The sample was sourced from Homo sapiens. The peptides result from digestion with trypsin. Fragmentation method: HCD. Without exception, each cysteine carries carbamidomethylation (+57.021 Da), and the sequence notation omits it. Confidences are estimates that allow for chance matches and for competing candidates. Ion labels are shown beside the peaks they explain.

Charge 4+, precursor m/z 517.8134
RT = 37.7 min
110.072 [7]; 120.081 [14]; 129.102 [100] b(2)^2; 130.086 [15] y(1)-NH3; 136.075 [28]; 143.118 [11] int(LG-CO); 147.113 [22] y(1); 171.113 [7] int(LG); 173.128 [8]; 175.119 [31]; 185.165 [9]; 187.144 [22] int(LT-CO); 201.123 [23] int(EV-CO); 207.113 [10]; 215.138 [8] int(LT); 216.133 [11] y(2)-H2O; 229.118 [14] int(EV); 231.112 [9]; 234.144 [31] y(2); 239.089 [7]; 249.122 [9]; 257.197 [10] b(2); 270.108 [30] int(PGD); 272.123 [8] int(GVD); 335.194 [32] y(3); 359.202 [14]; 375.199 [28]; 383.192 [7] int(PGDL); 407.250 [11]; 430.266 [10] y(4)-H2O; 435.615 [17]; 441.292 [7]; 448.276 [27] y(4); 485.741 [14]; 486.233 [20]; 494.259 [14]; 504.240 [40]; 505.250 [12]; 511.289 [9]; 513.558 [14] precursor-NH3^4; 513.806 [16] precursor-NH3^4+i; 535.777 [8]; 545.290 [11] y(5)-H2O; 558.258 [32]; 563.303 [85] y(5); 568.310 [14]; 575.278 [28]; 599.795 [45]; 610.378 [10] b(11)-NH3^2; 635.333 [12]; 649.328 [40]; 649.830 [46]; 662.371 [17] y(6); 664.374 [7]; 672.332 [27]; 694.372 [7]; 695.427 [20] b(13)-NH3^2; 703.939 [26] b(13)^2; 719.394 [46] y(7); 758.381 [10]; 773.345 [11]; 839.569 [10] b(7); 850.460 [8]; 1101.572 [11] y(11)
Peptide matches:
  KKKIEVIKPGDLGVDLTSK [99%]
Modified residues: none
Calculated monoisotopic mass: 2067.2303 Da
Precursor mass error: -2.8 ppm
Backbone bonds with an ion: 10 of 18
Taxon: Homo sapiens
Order taken from the database: K3-I7, P9-L12